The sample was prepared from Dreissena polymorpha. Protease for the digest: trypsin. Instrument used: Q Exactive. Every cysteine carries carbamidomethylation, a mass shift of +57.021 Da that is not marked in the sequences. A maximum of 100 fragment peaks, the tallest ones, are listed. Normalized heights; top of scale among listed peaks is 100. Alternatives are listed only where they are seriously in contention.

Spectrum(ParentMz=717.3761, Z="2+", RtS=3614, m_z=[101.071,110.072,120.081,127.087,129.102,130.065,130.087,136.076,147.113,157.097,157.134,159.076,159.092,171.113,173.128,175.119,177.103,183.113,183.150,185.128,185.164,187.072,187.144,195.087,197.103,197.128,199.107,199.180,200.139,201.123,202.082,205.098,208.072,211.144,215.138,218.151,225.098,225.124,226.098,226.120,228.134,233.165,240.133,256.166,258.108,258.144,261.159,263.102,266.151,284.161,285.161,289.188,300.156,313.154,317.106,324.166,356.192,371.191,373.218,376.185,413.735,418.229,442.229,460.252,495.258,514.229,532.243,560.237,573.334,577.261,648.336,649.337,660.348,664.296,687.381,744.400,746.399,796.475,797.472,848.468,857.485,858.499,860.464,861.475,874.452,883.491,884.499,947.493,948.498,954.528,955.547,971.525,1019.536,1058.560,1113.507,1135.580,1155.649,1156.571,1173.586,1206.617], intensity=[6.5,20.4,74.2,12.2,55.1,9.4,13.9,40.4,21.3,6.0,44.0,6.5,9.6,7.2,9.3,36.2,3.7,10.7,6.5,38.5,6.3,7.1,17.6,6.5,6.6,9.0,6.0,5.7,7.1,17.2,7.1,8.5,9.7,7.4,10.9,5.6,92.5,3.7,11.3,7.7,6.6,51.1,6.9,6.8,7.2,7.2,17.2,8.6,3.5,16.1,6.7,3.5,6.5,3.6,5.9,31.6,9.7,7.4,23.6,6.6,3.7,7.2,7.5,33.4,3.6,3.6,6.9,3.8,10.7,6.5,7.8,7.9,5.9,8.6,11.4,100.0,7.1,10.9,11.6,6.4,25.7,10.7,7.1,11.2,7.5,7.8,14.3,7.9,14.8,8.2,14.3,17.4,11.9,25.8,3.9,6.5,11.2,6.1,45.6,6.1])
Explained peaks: 175.12: y1; 373.22: y3; 460.25: y4; 573.33: y5; 687.38: y6; 744.40: y7; 857.49: y8; 971.53: y9; 1058.56: y10; 1173.59: y11; 261.16: b2; 376.19: b3; 577.26: b5; 356.19: y3-17; 1156.57: y11-17; 560.24: b5-17; 233.17: a2; 120.08: imm F
Sequence: LFDSNIGNISPTR - 99%
Modified residues: none; Chemical formula: C62H100N18O21; Monoisotopic mass: 1432.7310 Da; Mass error: +4.6 ppm; Intensity explained: 35%; Backbone bonds with an ion: 10 of 12; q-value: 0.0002; Taxon: Dreissena polymorpha; Precursor neutral mass: 1432.738 Da